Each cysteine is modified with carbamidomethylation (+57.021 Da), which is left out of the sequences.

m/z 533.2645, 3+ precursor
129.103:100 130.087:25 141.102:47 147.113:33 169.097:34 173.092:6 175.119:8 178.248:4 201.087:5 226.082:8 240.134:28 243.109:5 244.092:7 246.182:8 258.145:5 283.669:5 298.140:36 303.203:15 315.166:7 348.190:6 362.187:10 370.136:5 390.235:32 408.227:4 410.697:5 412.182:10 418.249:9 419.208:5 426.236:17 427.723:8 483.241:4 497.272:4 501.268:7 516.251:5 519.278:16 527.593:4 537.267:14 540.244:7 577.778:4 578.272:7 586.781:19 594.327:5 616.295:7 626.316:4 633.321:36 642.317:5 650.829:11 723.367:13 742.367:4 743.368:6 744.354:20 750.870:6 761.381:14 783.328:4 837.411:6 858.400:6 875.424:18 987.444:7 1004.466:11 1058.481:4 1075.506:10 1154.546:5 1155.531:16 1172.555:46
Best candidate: PAEKPAENQNESGVK
Probability correct: 99%
Calculated mass: 1596.7744 Da; Precursor error: -1.7 ppm; Cleavages seen: 14 of 14; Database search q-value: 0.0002; Precursor neutral mass: 1596.772 Da
Fragment ions: 129.103 (y_1-H2O); 130.087 (y_1-NH3); 141.102 (a_2); 147.113 (y_1); 169.097 (b_2); 173.092 (int. AE-CO); 201.087 (int. AE); 226.082 (int. EN-H2O); 240.134 (int. EK-H2O); 243.109 (int. NQ); 244.092 (int. EN); 246.182 (y_2); 258.145 (int. EK); 298.140 (b_3); 303.203 (y_3); 362.187 (b_7++); 390.235 (y_4); 408.227 (b_4-H2O); 410.697 (b_8-NH3++); 412.182 (int. PAEN); 419.208 (b_8++); 426.236 (b_4); 483.241 (b_9++); 501.268 (y_5-H2O); 519.278 (y_5); 527.593 (prec-NH3+++); 540.244 (int. PAENQ); 577.778 (y_11-H2O++); 578.272 (y_11-NH3++); 586.781 (y_11++); 594.327 (b_6); 616.295 (y_6-NH3); 633.321 (y_6); 642.317 (y_12-NH3++); 650.829 (y_12++); 723.367 (b_7); 743.368 (y_7-H2O); 744.354 (y_7-NH3); 750.870 (y_14++); 761.381 (y_7); 837.411 (b_8); 858.400 (y_8-NH3); 875.424 (y_8); 987.444 (y_9-NH3); 1004.466 (y_9); 1058.481 (y_10-NH3); 1075.506 (y_10); 1154.546 (y_11-H2O); 1155.531 (y_11-NH3); 1172.555 (y_11)

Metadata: Origin (species): Moorella thermoacetica ATCC 39073. Conditions of this sample: strain: ATCC 39073. The proteins were cleaved with trypsin. Measured on Orbitrap Fusion Lumos (HCD).